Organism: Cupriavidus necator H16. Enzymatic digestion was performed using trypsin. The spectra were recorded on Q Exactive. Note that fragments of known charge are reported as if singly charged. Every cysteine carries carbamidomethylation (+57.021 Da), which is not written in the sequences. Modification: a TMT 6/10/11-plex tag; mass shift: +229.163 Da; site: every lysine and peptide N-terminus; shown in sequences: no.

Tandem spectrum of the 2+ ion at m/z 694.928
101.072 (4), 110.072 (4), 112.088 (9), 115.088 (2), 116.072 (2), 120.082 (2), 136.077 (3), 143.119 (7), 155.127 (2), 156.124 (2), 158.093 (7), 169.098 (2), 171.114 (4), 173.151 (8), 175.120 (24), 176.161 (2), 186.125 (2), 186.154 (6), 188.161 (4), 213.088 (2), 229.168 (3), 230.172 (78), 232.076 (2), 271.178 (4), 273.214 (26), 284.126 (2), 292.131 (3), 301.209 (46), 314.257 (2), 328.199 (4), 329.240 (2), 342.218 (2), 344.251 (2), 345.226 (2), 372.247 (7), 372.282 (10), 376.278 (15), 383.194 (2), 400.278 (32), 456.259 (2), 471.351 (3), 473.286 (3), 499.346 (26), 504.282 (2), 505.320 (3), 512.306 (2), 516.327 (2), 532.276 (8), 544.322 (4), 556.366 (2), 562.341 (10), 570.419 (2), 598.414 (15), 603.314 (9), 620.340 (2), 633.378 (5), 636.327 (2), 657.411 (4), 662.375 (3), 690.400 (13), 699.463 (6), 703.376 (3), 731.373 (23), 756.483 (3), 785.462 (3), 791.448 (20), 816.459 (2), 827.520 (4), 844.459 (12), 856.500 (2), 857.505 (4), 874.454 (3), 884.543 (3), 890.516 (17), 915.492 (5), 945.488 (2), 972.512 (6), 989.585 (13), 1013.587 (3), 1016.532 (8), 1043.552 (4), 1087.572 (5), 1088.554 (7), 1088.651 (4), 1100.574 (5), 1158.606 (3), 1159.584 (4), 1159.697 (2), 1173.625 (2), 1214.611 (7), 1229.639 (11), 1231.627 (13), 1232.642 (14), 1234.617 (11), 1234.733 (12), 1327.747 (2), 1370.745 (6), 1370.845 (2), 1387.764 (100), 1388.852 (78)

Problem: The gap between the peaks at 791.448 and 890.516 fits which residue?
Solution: gap=99.068; residue=valine (V); residue mass=99.068

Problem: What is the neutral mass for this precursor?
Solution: 1387.841 Da [(m/z − 1.00728) × 2].

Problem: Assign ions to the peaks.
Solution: tag ion 230.172, p 1388.852, b1 301.209, b2 400.278, b3 499.346, a1 273.214, y6 791.448, y7 890.516, b4 598.414, y1 376.278, y8 989.585, y5 690.400, y3 562.341, a2 372.282, b5 699.463, y4 633.378, y9 1088.651, b7 827.520, b6 756.483, b8 884.543, b9 1013.587, a3 471.351, y2 505.320, a4 570.419

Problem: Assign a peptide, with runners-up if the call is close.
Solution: AVVVTGAGEK (confidence 99%)

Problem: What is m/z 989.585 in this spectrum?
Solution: m/z: 989.585 | Ion: y8 | Description: the last 8 residues (VVTGAGEK), charge 1+

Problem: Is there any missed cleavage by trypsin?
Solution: Zero missed sites.

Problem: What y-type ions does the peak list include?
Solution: y1, y2, y3, y4, y5, y6, y7, y8 and y9.